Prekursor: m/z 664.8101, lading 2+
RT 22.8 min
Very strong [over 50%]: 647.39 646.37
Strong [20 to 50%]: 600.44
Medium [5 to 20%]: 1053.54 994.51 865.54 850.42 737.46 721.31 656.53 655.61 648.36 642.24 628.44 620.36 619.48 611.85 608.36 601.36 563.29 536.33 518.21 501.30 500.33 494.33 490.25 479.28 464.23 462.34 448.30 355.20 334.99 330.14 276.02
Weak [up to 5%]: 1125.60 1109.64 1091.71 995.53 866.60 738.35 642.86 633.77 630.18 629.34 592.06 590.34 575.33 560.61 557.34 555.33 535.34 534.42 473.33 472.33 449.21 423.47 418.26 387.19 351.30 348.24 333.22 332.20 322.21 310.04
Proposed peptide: (cam)-YNEKEEQFGK
Assignment confidence: fair, 75%
Neutral mass: 1327.606 Da
What each peak is:
y3-H2O+ 333.22
y3+ 351.30
y4-NH3+ 462.34
b3+ 464.23
y4+ 479.28
b8++ 563.29
b4-NH3+ 575.33
y5-H2O+ 590.34
y5+ 608.36
b5+ 721.31
y6+ 737.46
y6+ isotope 738.35
b6+ 850.42
y7+ 865.54
y7+ isotope 866.60
y8+ 994.51
y8+ isotope 995.53
b8+ 1125.60

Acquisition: Material from Bacillus subtilis subsp. subtilis str. 168 was analysed. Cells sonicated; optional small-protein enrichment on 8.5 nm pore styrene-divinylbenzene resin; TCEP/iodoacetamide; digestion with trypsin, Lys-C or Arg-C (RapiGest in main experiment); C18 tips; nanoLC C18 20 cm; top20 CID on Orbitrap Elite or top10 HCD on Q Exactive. Sample details: strain: 168 trp+; material: cells; extract: trypsin digest; method: LTQ Orbitrap Elite, CID. Proteins were subjected to digestion with trypsin. Ion dissociation was performed by CID. MS2 resolution: low (0.5 m/z tolerance).